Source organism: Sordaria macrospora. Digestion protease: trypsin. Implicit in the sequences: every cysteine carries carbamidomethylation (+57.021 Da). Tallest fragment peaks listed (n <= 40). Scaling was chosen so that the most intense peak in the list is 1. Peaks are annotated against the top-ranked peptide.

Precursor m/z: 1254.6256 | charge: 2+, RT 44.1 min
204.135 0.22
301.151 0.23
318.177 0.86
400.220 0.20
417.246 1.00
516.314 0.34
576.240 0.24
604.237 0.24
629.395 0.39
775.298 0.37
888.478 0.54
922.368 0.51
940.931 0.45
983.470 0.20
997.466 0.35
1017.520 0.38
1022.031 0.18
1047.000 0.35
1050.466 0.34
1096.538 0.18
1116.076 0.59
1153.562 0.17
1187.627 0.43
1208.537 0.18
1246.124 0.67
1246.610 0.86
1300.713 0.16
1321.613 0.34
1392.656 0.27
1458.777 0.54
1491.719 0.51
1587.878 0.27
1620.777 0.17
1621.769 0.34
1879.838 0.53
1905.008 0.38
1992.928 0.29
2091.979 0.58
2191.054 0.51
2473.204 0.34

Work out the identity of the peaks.
204.135 y2 | 301.151 y3-NH3 | 318.177 y3 | 400.220 y4-NH3 | 417.246 y4 | 516.314 y5 | 576.240 a5 | 604.237 b5 | 629.395 y6 | 775.298 b7 | 888.478 y9 | 922.368 b8 | 1017.520 y10 | 1050.466 b9 | 1187.627 y12 | 1208.537 b11 | 1300.713 y13 | 1321.613 b12 | 1392.656 b13 | 1458.777 y15 | 1491.719 b14 | 1620.777 b15 | 1879.838 b18 | 1905.008 y19 | 1992.928 b19 | 2091.979 b20 | 2191.054 b21

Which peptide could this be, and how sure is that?
YDSTHGNFKGTIAVEGSDLVVNGK [0.99]

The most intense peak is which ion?
That's y4 at m/z 417.246, in other words the last 4 residues (VNGK), charge 1+.

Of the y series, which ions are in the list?
y2, y3, y4, y5, y6, y9, y10, y12, y13, y15 and y19.

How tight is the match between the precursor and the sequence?
Theoretical m/z = 1254.6219, thus error = +3.0 ppm.

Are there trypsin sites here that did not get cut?
The number of missed sites is 1: after K9.